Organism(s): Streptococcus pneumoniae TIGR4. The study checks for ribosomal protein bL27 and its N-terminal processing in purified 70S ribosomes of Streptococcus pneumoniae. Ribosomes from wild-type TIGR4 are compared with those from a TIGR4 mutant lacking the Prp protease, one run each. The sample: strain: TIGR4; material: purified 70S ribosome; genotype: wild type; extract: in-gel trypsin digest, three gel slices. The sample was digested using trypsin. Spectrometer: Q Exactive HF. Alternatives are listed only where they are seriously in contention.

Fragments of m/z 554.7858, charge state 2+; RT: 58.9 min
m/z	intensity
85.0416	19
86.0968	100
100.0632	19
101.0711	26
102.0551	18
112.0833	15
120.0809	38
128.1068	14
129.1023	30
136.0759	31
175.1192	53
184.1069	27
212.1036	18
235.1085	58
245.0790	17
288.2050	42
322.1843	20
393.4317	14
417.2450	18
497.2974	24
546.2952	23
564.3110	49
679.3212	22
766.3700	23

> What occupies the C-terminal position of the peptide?
Arginine [R].

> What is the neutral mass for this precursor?
In daltons, 1107.557, from (m/z − 1.00728) × 2.

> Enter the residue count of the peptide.
It contains 9 residues.

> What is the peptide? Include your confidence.
1. QTLSDFEIR (99%)

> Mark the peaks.
86.0968 [immonium L/I], 175.1192 [y1+], 564.3110 [y4+], 288.2050 [y2+], 120.0809 [immonium F], 101.0711 [a1+], 546.2952 [y4-H2O+], 766.3700 [y6+], 212.1036 [b2-H2O+], 417.2450 [y3+], 102.0551 [immonium E]